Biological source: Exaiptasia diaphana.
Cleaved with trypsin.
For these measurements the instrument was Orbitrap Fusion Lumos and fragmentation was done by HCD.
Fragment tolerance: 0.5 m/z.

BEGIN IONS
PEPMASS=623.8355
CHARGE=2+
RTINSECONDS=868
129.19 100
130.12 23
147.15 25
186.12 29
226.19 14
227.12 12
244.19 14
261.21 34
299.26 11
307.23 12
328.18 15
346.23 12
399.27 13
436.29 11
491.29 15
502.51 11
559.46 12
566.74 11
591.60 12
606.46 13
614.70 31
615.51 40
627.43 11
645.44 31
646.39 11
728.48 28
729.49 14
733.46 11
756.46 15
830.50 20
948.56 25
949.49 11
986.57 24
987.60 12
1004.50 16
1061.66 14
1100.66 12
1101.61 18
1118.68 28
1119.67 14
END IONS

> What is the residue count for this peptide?
11 residues long.

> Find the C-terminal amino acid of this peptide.
That is lysine (K).

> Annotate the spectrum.
129.19 y(1)-H2O, 261.21 y(2), 614.70 prec-H2O 2+, 186.12 b(2), 1118.68 y(10), 728.48 a(7), 147.15 y(1), 948.56 y(8), 986.57 b(9), 1101.61 y(10)-NH3, 491.29 y(4), 756.46 b(7), 1119.67 y(10) iso1, 244.19 y(2)-NH3, 1061.66 y(9), 1100.66 b(10), 987.60 b(9) iso1, 733.46 y(6), 949.49 y(8) iso1, 299.26 b(3), 627.43 b(6)

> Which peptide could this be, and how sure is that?
- KGISQLETENK: almost certain

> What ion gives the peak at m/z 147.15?
m/z 147.15 is identified as y(1), representing the last residue (K), charge 1+.

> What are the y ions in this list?
y1, y2, y4, y6, y8, y9 and y10.

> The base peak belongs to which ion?
The m/z 129.19 peak is y(1)-H2O, meaning the last residue (K), charge 1+ after loss of water.

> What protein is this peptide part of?
Uncharacterized protein (A0A913XQA7), residues 2262 to 2272.